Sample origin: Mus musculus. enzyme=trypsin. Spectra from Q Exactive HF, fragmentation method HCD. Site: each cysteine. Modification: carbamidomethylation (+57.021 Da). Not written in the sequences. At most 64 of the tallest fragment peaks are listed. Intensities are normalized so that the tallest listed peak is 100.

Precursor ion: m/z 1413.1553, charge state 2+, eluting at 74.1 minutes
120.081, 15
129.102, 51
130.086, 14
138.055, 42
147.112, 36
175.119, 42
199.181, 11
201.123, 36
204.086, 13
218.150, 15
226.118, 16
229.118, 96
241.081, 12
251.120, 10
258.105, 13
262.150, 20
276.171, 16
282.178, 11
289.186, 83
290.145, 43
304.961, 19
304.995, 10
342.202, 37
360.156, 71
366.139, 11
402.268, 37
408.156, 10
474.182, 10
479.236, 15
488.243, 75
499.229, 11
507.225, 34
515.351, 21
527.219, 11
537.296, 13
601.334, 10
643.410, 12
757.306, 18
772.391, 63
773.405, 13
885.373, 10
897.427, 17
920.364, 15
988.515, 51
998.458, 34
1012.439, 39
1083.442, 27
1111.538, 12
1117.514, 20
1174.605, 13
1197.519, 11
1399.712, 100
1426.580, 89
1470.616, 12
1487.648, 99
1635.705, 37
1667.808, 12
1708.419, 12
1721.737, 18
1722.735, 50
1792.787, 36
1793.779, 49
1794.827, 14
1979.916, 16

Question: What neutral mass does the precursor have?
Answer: Take the m/z, subtract 1.00728, multiply what remains by 2, and you get 2824.296 Da.

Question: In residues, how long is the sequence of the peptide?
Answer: Length: 24 residues.

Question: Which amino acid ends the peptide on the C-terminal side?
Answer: Lysine [K].

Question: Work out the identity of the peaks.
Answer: y1 (147.11), y2 (218.15), y3 (289.19), y4 (402.27), y5 (515.35), y6 (643.41), y9 (988.52), y10 (1174.61), y12 (1399.71), b2 (229.12), b3 (360.16), b4 (507.23), b8 (1012.44), b10 (1197.52), b12 (1426.58), y1-H2O (129.10), y1-NH3 (130.09), b18-NH3(2+) (1083.44), a2 (201.12), internal-PQ (226.12), internal-EQ (258.11), internal-FK (276.17), internal-EMF (408.16), internal-SEEQ (474.18), internal-PQWS (499.23), internal-DPQW (527.22), internal-PQWSEE (757.31), imm(F) (120.08)

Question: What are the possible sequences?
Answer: VEMFFKDDANNDPQWSEEQLIAAK
Match probability: 0.99
Not ruled out: none found

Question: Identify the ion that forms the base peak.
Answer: The peak at m/z 1399.712 belongs to y12, i.e. the last 12 residues (PQWSEEQLIAAK), charge 1+.